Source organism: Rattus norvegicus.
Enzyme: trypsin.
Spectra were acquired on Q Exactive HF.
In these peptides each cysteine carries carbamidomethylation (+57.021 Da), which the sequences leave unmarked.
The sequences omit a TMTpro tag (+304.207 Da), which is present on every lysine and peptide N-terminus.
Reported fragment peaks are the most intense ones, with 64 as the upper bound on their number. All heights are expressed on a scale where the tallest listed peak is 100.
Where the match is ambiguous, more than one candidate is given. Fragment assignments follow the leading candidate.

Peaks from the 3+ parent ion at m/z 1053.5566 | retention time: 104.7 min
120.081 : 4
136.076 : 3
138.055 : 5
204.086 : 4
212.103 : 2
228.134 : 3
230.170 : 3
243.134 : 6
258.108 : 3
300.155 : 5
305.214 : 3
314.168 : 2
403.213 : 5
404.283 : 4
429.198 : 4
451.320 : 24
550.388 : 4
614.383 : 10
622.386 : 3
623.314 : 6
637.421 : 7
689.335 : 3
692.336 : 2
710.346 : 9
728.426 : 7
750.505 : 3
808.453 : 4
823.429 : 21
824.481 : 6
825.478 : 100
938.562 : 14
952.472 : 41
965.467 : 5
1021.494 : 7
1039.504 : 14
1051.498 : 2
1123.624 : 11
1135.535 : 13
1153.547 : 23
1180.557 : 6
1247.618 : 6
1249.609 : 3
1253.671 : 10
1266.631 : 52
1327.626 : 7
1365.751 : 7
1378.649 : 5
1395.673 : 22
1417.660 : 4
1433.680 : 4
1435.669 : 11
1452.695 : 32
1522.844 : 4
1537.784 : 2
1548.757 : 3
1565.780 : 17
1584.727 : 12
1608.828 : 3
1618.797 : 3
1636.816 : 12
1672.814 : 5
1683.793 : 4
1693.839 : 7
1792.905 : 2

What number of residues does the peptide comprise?
Residues: 24.

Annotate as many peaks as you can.
imm Y	136.076
int(PN)	212.103
int(NL)	228.134
int(LE)	243.134
int(LEG)	300.155
tag ion	305.214
int(LEA)	314.168
int(LEAD)	429.198
y1	451.320
y2	614.383
b3	623.314
b4-H2O	692.336
b4	710.346
y3	728.426
y4-NH3	808.453
b5	823.429
y4	825.478
y5	938.562
b6	952.472
b7-H2O	1021.494
b7	1039.504
b8-H2O	1135.535
b8	1153.547
b9-NH3	1249.609
y8	1253.671
b9	1266.631
b10-NH3	1378.649
b10	1395.673
b11-NH3	1435.669
b11	1452.695
y11	1522.844
a12	1537.784
b12-NH3	1548.757
b12	1565.780
a13	1608.828
b13-H2O	1618.797
b13	1636.816
b14	1693.839
b15	1792.905

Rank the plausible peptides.
SACSLESNLEGLAGVLEADLPNYK
ID confidence: 0.99
Another precursor seems to contribute: AMSQDGASQFQEVILQELELSVK, charge 3, m/z 1053.57; its peaks: y2 550.388, y3 637.421, y4 750.505, b7 965.467, b9 1180.557, b10 1327.626, b12 1584.727, b13 1683.793